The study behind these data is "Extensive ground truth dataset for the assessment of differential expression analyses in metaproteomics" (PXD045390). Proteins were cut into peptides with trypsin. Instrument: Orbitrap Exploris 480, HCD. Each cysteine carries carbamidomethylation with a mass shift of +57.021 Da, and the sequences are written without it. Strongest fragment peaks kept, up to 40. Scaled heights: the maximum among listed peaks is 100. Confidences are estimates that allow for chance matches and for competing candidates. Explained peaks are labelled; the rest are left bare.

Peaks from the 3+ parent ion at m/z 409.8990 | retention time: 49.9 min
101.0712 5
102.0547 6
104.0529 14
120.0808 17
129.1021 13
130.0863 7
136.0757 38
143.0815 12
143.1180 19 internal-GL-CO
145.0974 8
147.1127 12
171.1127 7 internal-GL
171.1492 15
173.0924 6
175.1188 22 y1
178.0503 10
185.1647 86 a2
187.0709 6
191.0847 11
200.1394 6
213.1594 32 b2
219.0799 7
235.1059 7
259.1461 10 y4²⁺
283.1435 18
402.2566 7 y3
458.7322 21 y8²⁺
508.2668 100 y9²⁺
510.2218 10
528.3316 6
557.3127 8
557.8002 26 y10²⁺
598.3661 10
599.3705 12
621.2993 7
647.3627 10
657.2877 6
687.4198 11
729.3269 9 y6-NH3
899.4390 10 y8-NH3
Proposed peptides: {"IVVGLNDDRAR": "99%"}
Modifications: none
Formula: C51H90N18O17
Monoisotopic mass: 1226.6731 Da
Error: +1.7 ppm
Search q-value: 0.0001
Measured neutral mass: 1226.675 Da
Stretches of unproven order: G4-D7, R9-A10